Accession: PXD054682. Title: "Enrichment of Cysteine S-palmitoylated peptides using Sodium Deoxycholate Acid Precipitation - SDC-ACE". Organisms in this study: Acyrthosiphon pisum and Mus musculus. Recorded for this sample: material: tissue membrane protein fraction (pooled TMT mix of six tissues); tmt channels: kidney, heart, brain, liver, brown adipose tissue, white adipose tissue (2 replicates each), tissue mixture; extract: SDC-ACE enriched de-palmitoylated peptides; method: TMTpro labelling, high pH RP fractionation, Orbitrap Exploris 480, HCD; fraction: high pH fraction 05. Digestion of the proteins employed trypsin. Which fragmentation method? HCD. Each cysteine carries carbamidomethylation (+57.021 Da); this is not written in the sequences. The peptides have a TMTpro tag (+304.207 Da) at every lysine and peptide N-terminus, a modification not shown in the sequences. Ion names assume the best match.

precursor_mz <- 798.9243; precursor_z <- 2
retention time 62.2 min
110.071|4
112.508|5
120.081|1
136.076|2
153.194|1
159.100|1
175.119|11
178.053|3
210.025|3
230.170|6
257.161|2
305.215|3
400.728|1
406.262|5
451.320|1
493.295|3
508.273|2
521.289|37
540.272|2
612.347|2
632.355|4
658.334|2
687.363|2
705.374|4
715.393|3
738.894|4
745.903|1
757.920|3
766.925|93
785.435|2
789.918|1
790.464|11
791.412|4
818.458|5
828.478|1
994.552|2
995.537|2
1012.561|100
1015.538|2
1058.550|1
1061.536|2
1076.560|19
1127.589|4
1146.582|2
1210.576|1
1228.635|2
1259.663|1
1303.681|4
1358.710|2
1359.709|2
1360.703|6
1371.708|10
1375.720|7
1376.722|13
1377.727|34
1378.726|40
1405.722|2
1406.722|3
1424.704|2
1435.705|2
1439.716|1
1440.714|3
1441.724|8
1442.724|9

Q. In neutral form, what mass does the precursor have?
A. 1595.834 Da, i.e. (m/z − 1.00728) × 2.

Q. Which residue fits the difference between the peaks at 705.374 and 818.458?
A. gap=113.084; residue=leucine or isoleucine (L/I); residue mass=113.084

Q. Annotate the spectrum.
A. 175.119 = y1+, 632.355 = y6+, 1076.560 = y10+, 406.262 = b1+, 521.289 = b2+, 705.374 = b4+, 818.458 = b5+, 1210.576 = b9+, 257.161 = y2-NH3+, 715.393 = y7-CH4SO+, 828.478 = y8-CH4SO+, 1012.561 = y10-CH4SO+, 1058.550 = y10-H2O+, 1127.589 = y11-CH4SO+, 687.363 = b4-H2O+, 1015.538 = b8-CH4SO+, 1146.582 = b9-CH4SO+, 1259.663 = b10-CH4SO+, 493.295 = a2+, 790.464 = a5+, 766.925 = parent-CH4SO++, 789.918 = parent-H2O++, 305.215 = whole tag

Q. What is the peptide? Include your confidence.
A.
- TDPSIM[Oxidation]GGMIVR	almost certain, 99%

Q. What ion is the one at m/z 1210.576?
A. That's b9+ at m/z 1210.576, in other words the first 9 residues (TDPSIMGGM), charge 1+.

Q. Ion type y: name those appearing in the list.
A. y1, y6 and y10.

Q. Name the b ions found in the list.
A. b1, b2, b4, b5 and b9.

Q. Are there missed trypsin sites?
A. No missed sites.